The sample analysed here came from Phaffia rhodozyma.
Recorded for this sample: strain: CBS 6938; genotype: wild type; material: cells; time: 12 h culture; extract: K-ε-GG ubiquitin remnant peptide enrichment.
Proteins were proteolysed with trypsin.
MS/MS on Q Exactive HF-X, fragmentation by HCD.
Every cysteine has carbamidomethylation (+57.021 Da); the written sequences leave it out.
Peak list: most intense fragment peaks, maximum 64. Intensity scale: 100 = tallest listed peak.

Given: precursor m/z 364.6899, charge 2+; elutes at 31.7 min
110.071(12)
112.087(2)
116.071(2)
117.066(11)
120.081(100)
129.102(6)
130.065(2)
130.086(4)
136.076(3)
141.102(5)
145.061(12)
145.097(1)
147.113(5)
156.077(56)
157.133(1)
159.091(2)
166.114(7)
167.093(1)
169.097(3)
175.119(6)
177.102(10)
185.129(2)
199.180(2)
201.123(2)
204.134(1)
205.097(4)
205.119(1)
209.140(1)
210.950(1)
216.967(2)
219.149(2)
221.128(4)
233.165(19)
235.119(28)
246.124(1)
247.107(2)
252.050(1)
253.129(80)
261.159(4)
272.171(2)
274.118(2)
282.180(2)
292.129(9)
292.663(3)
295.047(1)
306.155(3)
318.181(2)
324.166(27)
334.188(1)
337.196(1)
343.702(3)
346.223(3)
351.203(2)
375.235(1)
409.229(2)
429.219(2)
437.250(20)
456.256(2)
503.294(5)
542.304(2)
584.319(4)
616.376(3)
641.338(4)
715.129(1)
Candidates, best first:
* SGFIAPH	99%
Modified residues: none | Molecular formula: C34H49N9O9 | Monoisotopic mass: 727.3653 Da | Bonds covered: 6 of 6 | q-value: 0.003 | Precursor neutral mass: 727.365 Da | Peptide ends: one end was not made by the enzyme | Residues whose order the peaks leave open: none
Marked peaks: imm. H (110.071), a2 (117.066), imm. F (120.081), internal AP-CO (141.102), b2 (145.061), y1 (156.077), internal IA-CO (157.133), internal AP (169.097), internal GF-CO (177.102), internal IA (185.129), internal GF (205.097), internal FI-CO (233.165), y2-H2O (235.119), y2 (253.129), internal FI (261.159), b3-H2O (274.118), internal IAP (282.180), b3 (292.129), y5²⁺ (292.663), y3-H2O (306.155), internal GFI (318.181), y3 (324.166), y4 (437.250), y5 (584.319), y6 (641.338)